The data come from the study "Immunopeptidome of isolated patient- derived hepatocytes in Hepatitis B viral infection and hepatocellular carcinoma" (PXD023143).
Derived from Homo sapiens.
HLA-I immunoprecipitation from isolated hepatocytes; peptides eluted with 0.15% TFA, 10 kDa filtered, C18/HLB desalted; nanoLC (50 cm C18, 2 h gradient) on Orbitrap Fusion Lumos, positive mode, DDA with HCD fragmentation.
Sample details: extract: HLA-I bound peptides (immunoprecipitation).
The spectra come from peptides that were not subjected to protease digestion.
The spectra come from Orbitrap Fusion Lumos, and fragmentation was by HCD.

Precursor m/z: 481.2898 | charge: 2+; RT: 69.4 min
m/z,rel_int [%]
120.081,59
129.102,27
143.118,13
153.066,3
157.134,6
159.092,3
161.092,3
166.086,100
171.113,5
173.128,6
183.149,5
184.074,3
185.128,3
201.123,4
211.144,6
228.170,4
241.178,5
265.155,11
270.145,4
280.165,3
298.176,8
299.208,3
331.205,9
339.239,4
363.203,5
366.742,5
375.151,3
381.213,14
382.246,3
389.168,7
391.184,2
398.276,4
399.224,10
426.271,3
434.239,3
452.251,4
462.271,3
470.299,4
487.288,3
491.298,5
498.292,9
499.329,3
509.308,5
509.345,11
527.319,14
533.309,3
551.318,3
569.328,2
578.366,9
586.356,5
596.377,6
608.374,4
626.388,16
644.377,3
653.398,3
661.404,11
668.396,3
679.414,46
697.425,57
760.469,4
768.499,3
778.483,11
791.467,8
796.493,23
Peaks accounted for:
| m/z | ion |
|---|---|
| 166.086 | y_1 |
| 265.155 | y_2 |
| 791.467 | y_7 |
| 171.113 | b_2 |
| 299.208 | b_3 |
| 509.345 | b_5 |
| 596.377 | b_6 |
| 697.425 | b_7 |
| 796.493 | b_8 |
| 578.366 | b_6-H2O |
| 679.414 | b_7-H2O |
| 778.483 | b_8-H2O |
| 143.118 | a_2 |
| 768.499 | a_8 |
| 173.128 | int LS-CO |
| 183.149 | int PL-CO |
| 201.123 | int LS |
| 211.144 | int PL |
| 280.165 | int PLS-H2O |
| 298.176 | int PLS |
| 339.239 | int LKP |
| 399.224 | int PLST |
| 426.271 | int KPLS |
| 498.292 | int PLSTV |
| 120.081 | imm. F |
Proposed sequence: GLKPLSTVF
Confidence in the match: 0.99
Calculated mass: 960.5644 Da
Precursor mass error: +0.7 ppm
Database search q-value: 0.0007
Protein: Ubiquitin-like protein ISG15 (ISG15, P05161)
Residues: 141-149
Protein's organism: Homo sapiens